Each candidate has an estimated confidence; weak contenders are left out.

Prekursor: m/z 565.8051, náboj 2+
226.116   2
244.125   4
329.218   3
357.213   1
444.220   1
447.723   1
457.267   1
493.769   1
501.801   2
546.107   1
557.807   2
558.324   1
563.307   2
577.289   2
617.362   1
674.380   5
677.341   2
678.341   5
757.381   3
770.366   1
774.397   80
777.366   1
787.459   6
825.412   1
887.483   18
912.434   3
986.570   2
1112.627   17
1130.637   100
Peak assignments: 563.307: y4 | 677.341: y5 | 774.397: y6 | 887.483: y7 | 986.570: y8 | 244.125: b3 | 357.213: b4 | 770.366: b8 | 757.381: y6-NH3 | 226.116: b3-H2O | 329.218: a4
Sequences that fit:
1) GSVLPNSDK(hib)K | 85%
PTMs: hydroxyisobutyrylation on K9
Calculated mass: 1129.5979 Da
Bonds covered: 6 of 9
From protein: Sterol carrier protein 2 (Scp2, P32020)
Location: 483-492
Residues the ladder does not order: G1-S2, S7-D8, K9-K10

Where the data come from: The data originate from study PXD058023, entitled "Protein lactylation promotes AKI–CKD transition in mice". The specimen is from Mus musculus. Sample details: material: kidney. Digest: trypsin. Measurements were performed with timsTOF Pro as the instrument. Note that fragments of known charge are reported as if singly charged.